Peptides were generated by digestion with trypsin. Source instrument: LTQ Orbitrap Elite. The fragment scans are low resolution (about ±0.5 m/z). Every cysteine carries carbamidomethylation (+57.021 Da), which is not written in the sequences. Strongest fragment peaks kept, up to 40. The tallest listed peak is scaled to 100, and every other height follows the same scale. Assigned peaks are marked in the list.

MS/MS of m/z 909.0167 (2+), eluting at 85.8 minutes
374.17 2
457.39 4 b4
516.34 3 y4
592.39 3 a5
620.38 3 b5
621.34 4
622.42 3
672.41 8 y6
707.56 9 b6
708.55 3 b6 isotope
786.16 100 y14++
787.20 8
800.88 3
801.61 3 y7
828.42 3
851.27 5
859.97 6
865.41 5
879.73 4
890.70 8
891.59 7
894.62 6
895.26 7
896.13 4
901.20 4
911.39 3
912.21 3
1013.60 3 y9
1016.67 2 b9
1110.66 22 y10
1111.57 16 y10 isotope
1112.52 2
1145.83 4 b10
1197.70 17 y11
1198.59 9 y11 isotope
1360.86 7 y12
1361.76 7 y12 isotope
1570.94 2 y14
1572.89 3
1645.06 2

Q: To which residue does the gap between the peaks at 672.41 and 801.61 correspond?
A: The difference is 129.20, which corresponds to glutamate (E), residue mass 129.04.

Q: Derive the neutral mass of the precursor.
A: First m/z − 1.00728, then × 2: 1816.019 Da.

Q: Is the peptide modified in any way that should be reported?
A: Modifications to report: none.

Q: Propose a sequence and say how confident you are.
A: VFPIYSPLVEGVEIVR
Assignment confidence: 99%